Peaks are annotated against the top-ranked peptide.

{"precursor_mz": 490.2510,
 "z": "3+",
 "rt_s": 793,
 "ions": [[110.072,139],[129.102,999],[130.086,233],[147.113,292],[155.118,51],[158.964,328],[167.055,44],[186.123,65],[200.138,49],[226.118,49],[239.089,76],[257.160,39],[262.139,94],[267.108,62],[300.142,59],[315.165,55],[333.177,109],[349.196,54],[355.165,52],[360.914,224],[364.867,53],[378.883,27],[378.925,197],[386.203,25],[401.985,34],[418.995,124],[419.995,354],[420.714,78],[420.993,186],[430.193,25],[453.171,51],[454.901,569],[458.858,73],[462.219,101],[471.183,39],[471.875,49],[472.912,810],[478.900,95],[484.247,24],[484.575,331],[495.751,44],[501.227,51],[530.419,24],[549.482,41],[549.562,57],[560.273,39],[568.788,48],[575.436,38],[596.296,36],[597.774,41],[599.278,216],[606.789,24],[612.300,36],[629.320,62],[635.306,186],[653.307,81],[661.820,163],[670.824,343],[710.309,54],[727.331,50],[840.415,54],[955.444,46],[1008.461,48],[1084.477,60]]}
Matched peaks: {"147.113": "y(1)", "262.139": "y(2)", "333.177": "y(3)", "462.219": "y(4)", "599.278": "y(5)", "300.142": "y(5)^2+", "727.331": "y(6)", "840.415": "y(7)", "420.714": "y(7)^2+", "955.444": "y(8)", "1084.477": "y(9)", "606.789": "y(10)^2+", "635.306": "y(11)^2+", "670.824": "y(12)^2+", "200.138": "b(2)", "257.160": "b(3)", "629.320": "b(6)", "315.165": "b(6)^2+", "568.788": "b(10)^2+", "661.820": "b(12)^2+", "129.102": "y(1)-H2O", "130.086": "y(1)-NH3", "710.309": "y(6)-NH3", "355.165": "y(6)-H2O^2+", "612.300": "b(6)-NH3", "495.751": "b(9)-NH3^2+", "560.273": "b(10)-NH3^2+", "653.307": "b(12)-NH3^2+", "484.247": "p-H2O^3+", "484.575": "p-NH3^3+", "386.203": "internal-AGKE", "430.193": "internal-GKED", "453.171": "internal-HEAD", "110.072": "immonium H"}
Peptide candidates:
1. KAGKEDIQHEADK (confident, 99%)
Modifications: none
Elemental formula: C61H101N19O23
Precursor mass error: -0.4 ppm
Matched intensity: 52%
Cleavages seen: 12 of 12
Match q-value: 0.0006

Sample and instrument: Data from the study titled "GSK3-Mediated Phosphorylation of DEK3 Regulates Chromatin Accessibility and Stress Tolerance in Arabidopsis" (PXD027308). Organism: Arabidopsis thaliana. Experimental condition: material: seedling nuclei; time: 10 days old; genotype: DEK3 T313D-GFP (phospho-mimic); treatment: GFP immunoprecipitation; extract: anti-GFP pull-down of cross-linked nuclear extract. The digestion used trypsin. Note that the data were acquired on Q Exactive with HCD fragmentation.